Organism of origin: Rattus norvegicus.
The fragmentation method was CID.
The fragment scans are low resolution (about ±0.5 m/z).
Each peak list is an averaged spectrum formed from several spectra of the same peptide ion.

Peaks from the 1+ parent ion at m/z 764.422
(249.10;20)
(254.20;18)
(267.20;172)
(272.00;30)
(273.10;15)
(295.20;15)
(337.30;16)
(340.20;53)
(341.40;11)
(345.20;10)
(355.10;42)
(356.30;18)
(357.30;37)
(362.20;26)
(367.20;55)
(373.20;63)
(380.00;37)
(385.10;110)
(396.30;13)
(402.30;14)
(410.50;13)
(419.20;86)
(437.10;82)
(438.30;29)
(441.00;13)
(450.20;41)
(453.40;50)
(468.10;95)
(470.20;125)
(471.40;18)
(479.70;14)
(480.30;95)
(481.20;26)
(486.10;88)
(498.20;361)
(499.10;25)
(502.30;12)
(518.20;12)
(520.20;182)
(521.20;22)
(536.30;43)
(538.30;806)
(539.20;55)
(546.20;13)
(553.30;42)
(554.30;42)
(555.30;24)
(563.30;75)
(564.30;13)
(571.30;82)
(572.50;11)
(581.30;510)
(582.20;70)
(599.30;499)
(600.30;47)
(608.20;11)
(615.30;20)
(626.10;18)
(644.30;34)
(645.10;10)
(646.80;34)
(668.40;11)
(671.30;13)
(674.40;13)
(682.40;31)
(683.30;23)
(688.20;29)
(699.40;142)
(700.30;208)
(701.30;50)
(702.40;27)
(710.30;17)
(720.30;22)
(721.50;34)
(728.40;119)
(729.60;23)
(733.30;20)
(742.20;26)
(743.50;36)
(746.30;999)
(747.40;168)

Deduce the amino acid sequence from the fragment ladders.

Precursor m/z 764.422 at 1+ works out to 763.415 Da neutral mass.

The y ions, taken from the C-terminus, build up from water plus a proton (19.018):
y2 267.20: +248.18 = maybe F + T, or M(+15.99) + T; order not shown
y4 437.10: +169.90 = maybe A + V, or G + L/I; order not shown
y5 538.30: +101.20 = T
Mass difference, last y ion to MH+: 226.12 = maybe E + P, or L/I + L/I; order not shown

b-ion ladder, read starting at the N-terminus, from a single proton (1.007):
b 385.10: +384.09 = unidentified residues
b 498.20: +113.10 = L/I
b 599.30: +101.10 = T
Interval from the last b ion to the full peptide (MH+ less H2O): 147.11 = possibly F, or M(+15.99)

Across the two ladders, b 385.10 to the complement of y 437.10: 56.77 = G

What the steps support is [gap 226.12]TGLT[gap 147.11]; they leave the rest open. L is written for L/I.

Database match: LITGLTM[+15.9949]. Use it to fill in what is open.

226.12 Da is LI, whose residues add up to 226.168.
147.11 Da is M[+15.9949], whose residues add up to 147.035.
Total: 763.415 Da calculated, 763.415 Da from the precursor.

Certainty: 95%
Fragment matches:
ion	m/z
y2+	267.20
b4+	385.10
y4-H2O+	419.20
y4+	437.10
y4+ isotope	438.30
a5+	470.20
b5-H2O+	480.30
b5-H2O+ isotope	481.20
b5+	498.20
b5+ isotope	499.10
y5-H2O+	520.20
y5-H2O+ isotope	521.20
y5+	538.30
y5+ isotope	539.20
a6+	571.30
b6-H2O+	581.30
b6-H2O+ isotope	582.20
b6+	599.30
b6+ isotope	600.30
parent-H2O+	746.30